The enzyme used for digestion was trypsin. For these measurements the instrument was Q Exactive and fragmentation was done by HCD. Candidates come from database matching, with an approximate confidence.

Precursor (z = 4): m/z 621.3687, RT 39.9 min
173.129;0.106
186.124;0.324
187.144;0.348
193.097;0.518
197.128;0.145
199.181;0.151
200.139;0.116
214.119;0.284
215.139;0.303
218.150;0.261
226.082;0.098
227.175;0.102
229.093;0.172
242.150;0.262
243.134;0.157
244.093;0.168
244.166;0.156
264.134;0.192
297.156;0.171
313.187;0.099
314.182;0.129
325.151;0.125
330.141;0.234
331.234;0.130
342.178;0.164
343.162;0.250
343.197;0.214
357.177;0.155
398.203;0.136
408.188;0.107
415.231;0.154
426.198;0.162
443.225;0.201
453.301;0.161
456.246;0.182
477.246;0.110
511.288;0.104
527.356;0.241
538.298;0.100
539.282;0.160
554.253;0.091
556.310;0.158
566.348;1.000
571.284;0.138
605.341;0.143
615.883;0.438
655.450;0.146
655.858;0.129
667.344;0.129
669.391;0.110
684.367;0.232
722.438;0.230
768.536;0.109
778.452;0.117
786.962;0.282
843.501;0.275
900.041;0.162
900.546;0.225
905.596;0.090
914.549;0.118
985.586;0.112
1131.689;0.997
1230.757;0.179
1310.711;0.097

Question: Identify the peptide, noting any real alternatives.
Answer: GAITGGNILLENVVPEHLKPVIAK (0.99)

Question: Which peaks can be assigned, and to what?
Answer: 186.124: int(NV-CO), 187.144: int(IT-CO), 197.128: int(VP), 199.181: int(IL-CO), 200.139: y2-H2O, 214.119: int(NV), 215.139: int(IT), 218.150: y2, 226.082: int(EN-H2O), 227.175: int(IL), 229.093: int(GGN), 242.150: b3, 243.134: int(LE), 244.093: int(EN), 313.187: int(NVV), 325.151: int(ENV-H2O), 330.141: int(TGGN), 331.234: y3, 342.178: int(GGNI), 343.162: int(ENV), 343.197: b4, 357.177: int(LEN), 453.301: y8 2+, 456.246: int(LENV), 477.246: int(PEHL), 527.356: y5, 554.253: b7-NH3, 566.348: y10 2+, 571.284: b7, 605.341: int(PEHLK), 615.883: y11 2+, 655.450: y6, 667.344: b8-NH3, 684.367: b8, 722.438: y13 2+, 768.536: y7, 778.452: y14-NH3 2+, 786.962: y14 2+, 843.501: y15 2+, 900.041: y16 2+, 900.546: y16 2+ isotope, 905.596: y8, 1131.689: y10, 1230.757: y11

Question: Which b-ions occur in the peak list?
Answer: b3, b4, b7 and b8.